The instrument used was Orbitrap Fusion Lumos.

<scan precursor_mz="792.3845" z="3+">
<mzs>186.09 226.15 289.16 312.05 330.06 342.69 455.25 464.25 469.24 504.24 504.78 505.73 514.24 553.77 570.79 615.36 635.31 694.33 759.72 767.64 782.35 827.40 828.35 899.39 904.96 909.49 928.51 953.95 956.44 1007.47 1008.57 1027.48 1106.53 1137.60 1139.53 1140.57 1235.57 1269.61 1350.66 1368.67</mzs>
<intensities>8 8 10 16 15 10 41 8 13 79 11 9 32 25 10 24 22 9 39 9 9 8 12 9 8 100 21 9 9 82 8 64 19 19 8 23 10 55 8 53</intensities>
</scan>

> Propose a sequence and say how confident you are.
KPQDPNFEAIEVPQS[Phospho]PTKNR, probability 0.98

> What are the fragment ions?
b2 226.15, y2 289.16, y6-H3PO4(2+) 342.69, y8-H3PO4(2+) 455.25, b4 469.24, y8(2+) 504.24, y9-H3PO4(2+) 504.78, b9-NH3(2+) 505.73, b9(2+) 514.24, y9(2+) 553.77, b10(2+) 570.79, y5 615.36, b11(2+) 635.31, prec-H3PO4(3+) 759.72, y6 782.35, b7 827.40, y16-H3PO4(2+) 904.96, y8-H3PO4 909.49, y16(2+) 953.95, b8 956.44, y8 1007.47, b9 1027.48, y9 1106.53, y10-H3PO4 1137.60, b10 1140.57, y10 1235.57, b11 1269.61, b12-H2O 1350.66, b12 1368.67

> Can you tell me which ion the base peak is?
It is y8-H3PO4 at m/z 909.49: the last 8 residues (PQSPTKNR), charge 1+ after loss of phosphoric acid.